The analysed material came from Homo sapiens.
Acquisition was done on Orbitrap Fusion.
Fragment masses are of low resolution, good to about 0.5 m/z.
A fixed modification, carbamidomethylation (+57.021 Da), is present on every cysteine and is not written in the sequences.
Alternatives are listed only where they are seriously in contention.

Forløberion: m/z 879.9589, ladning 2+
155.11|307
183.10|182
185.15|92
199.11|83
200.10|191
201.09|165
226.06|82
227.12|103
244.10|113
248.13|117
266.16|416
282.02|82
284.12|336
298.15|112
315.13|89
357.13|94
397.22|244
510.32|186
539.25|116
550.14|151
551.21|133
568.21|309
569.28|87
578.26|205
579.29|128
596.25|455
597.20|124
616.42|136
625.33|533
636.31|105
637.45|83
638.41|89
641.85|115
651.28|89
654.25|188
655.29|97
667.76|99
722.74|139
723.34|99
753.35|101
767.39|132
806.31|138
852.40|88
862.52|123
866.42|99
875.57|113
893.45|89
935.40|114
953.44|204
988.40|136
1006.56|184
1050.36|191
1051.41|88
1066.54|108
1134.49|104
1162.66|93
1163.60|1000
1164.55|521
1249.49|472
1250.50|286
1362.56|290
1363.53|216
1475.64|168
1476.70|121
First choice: AQDGSHPLSLQDLIEK(+8) - high
Chemical formula: C69[13C]6H123N19[15N]2O27
Share of listed intensity explained: 68%
From protein: Protein transport protein Sec31A (SEC31A, O94979)
Observed mass: 1757.903 Da
Residues the ladder does not order: A1-Q2, G4-H6
Fragment annotation:
155.11	y1
183.10	b2-NH3
200.10	b2
266.16	y2-H2O
284.12	y2
298.15	b3-NH3
315.13	b3
397.22	y3
510.32	y4
568.21	a6 or b11++
578.26	b6-H2O
596.25	b6
597.20	b6 iso1
625.33	y5
753.35	y6
806.31	b8
866.42	y7
893.45	b9
953.44	y8
988.40	b10-H2O
1006.56	b10
1066.54	y9
1134.49	b11
1163.60	y10
1164.55	y10 iso1
1249.49	b12
1250.50	b12 iso1
1362.56	b13
1363.53	b13 iso1
1475.64	b14
1476.70	b14 iso1